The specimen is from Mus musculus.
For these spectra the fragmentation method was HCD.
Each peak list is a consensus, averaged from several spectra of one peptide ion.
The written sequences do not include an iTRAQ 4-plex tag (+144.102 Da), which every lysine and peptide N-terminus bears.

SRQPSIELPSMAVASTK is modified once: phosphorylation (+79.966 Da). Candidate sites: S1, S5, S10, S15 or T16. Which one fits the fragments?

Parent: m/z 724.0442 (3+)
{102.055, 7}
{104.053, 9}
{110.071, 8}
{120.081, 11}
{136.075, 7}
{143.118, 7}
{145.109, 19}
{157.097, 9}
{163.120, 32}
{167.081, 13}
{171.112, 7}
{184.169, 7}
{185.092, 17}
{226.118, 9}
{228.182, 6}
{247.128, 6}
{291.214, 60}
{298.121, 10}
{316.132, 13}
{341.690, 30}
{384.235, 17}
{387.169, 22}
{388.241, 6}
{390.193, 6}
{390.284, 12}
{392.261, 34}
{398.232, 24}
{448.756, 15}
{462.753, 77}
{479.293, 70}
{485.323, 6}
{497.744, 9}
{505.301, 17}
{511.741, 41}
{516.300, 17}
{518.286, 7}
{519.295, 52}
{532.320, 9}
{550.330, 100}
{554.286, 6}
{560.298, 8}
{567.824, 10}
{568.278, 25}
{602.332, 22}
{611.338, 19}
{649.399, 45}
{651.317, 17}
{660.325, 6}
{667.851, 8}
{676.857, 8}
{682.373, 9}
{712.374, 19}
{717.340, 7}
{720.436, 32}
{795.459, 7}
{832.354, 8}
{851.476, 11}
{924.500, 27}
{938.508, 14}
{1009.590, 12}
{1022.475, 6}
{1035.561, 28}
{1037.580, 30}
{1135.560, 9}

Ion(s) b2+ at 388.241 and b3+ at 516.300: match for S5, no match for S1. Evidence: b7++ at 511.741, b8++ at 568.278 and y9+ at 1035.561. Fits S5. Does not fit S10. For y3+ at 479.293, y4+ at 550.330 and y5+ at 649.399, S5 gives a match and placement on S15 gives none. The modified residue is S5: SRQPS(ph)IELPSMAVASTK.

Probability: 0.99
Matched peaks: 291.214: y1+ +K; 392.261: y2+ +T; 479.293: y3+ +S; 550.330: y4+ +A; 649.399: y5+ +V; 720.436: y6+ +A; 851.476: y7+ +M; 938.508: y8+ +S; 1035.561: y9+ +P; 518.286: y9++; 388.241: b2+ +SR; 516.300: b3+ +Q; 1022.475: b7+; 511.741: b7++; 1135.560: b8+ +L; 568.278: b8++; 660.325: b10++ +PS; 532.320: y4-H2O+; 682.373: b5-H3PO4+; 341.690: b5-H3PO4++; 795.459: b6-H3PO4+; 398.232: b6-H3PO4++; 924.500: b7-H3PO4+; 462.753: b7-H3PO4++; 1037.580: b8-H3PO4+; 519.295: b8-H3PO4++; 567.824: b9-H3PO4++; 611.338: b10-H3PO4++; 651.317: b10-H2O++; 676.857: b11-H3PO4++; 717.340: b11-NH3++; 712.374: b12-H3PO4++; 143.118: AV-CO internal; 157.097: PS-CO internal; 167.081: PS-H2O internal; 171.112: AV internal; 185.092: PS internal; 226.118: QP internal; 298.121: PSM-H2O internal; 316.132: PSM internal; 387.169: PSMA internal; 102.055: immonium E; 104.053: immonium M; 145.109: tag ion